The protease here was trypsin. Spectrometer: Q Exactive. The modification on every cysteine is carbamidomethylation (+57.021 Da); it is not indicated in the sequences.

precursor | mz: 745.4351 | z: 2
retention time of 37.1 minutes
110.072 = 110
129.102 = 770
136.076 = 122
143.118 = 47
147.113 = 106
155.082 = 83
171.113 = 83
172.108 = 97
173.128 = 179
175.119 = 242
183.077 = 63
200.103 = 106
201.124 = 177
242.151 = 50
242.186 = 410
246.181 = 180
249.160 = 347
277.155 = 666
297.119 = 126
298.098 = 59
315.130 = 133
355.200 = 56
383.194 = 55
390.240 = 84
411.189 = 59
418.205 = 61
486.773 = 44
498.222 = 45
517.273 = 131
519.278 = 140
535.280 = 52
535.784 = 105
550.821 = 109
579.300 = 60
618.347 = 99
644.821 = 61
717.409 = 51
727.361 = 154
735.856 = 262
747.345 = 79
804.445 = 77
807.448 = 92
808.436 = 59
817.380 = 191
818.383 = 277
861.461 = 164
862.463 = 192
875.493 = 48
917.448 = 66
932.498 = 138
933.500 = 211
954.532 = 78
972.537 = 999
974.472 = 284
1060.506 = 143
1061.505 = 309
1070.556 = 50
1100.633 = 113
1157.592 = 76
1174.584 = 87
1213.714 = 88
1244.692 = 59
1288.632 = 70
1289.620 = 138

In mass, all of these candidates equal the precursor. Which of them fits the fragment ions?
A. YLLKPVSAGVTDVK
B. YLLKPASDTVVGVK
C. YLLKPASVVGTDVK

YLLKPASVVGTDVK, labeled C. How many b and y ions does each candidate match? 12 for A, 13 for B and 15 for C.

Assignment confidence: 99%
Fragment annotation:
- y10, 972.537
- y1-H2O, 129.102
- b2, 277.155
- a2, 249.160
- y2, 246.181
- y5, 519.278
- Y immonium, 136.076
- y11, 1100.633
- y11²⁺, 550.821
- y1, 147.113
- y6, 618.347
- y12, 1213.714
- b3, 390.240
- y10-H2O, 954.532
- y8, 804.445
- b12, 1244.692
- int. PASV, 355.200
- y7, 717.409
- y9, 875.493
- y10²⁺, 486.773
Another precursor seems to contribute: QADLSGVANDVAGDR/2 at m/z 744.35, with y1 175.119, b2 200.103, b3 315.130, y4 418.205, y5 517.273, y8 817.380, y11 1060.506